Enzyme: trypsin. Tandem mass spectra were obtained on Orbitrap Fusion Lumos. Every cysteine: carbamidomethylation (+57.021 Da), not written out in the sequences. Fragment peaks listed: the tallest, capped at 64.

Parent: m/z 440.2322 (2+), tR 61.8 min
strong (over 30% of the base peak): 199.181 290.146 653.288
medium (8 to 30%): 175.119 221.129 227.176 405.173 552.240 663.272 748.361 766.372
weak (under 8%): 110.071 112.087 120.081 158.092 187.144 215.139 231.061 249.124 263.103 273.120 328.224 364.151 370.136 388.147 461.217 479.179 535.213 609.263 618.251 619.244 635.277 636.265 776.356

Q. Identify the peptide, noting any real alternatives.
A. LLTFDDR 0.99

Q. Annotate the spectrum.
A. 653.288: y5, 290.146: y2, 199.181: a2, 175.119: y1, 766.372: y6, 552.240: y4, 748.361: y6-H2O, 405.173: y3, 227.176: b2, 221.129: TF-CO internal, 388.147: y3-NH3, 273.120: y2-NH3, 636.265: y5-NH3, 158.092: y1-NH3, 535.213: y4-NH3, 249.124: TF internal, 635.277: y5-H2O, 120.081: F immonium, 364.151: TFD internal, 215.139: LT internal, 187.144: LT-CO internal, 112.087: R-NH3 immonium, 231.061: DD internal, 328.224: b3, 479.179: TFDD internal, 263.103: FD internal

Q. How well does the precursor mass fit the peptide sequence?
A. The error is +0.1 ppm relative to the theoretical m/z of 440.2322.

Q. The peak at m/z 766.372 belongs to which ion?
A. The annotation at m/z 766.372 is y6, which stands for the last 6 residues (LTFDDR), charge 1+.